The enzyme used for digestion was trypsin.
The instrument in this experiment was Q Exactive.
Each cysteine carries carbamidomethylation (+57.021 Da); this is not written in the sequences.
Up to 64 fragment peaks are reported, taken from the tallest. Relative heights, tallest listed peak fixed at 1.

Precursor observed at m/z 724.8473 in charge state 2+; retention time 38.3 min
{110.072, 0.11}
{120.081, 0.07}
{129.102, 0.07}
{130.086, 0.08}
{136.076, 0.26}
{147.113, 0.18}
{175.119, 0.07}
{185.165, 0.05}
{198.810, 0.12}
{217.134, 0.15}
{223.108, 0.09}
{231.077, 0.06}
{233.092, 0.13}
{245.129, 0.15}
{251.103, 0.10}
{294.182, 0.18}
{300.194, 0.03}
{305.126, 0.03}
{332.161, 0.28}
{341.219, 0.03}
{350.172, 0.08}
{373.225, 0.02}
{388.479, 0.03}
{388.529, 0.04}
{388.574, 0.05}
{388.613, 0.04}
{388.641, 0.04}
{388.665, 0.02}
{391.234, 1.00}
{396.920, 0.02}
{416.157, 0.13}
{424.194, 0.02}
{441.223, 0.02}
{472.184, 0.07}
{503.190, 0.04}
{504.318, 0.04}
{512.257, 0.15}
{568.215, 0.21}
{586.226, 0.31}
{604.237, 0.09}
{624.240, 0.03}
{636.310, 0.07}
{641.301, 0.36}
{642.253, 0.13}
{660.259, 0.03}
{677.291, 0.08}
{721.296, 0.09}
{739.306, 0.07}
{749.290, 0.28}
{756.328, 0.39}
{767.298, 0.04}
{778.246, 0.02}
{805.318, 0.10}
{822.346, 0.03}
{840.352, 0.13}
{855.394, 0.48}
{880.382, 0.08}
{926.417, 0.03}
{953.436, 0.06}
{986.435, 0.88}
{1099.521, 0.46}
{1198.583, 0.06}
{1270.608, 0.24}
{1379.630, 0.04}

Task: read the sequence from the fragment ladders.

Precursor: m/z 724.8473; charge: 2+; neutral mass: 1447.680 Da.

Beginning at water plus a proton (19.018), read the y ions from the C-terminus:
y1 175.119: +156.101 = R
y3 441.223: +266.104 = possibly E + H (order not shown)
y4 512.257: +71.034 = A
y5 641.301: +129.044 = E
y6 756.328: +115.027 = D
y7 855.394: +99.066 = V
y8 986.435: +131.041 = M
y9 1099.521: +113.086 = L/I
y10 1198.583: +99.062 = V
Step from the final y ion to the whole peptide (MH+): 250.10 = possibly S + Y (order not shown)

b series read N-terminus first; origin at a proton (1.007):
b2 251.103: +250.096 = possibly S + Y (order not shown)
b3 350.172: +99.069 = V

Partial sequence: [gap 250.096]VLMVDEA[gap 266.104]R. L stands for leucine or isoleucine, which have the same mass.

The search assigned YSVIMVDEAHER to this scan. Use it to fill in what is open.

Gap 250.096 -> YS (250.095)
Gap 266.104 -> HE (266.102)
Total: 1447.677 Da calculated, 1447.680 Da from the precursor.

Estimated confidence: 99%
Ion assignments: imm H = 110.072, imm Y = 136.076, y1 = 175.119, a2 = 223.108, b2-18 = 233.092, b2 = 251.103, internal SVI = 300.194, b3-18 = 332.161, b3 = 350.172, y3-17 = 424.194, y3 = 441.223, y4 = 512.257, y5 = 641.301, y6-17 = 739.306, y6 = 756.328, y7 = 855.394, y8 = 986.435, y9 = 1099.521, y10 = 1198.583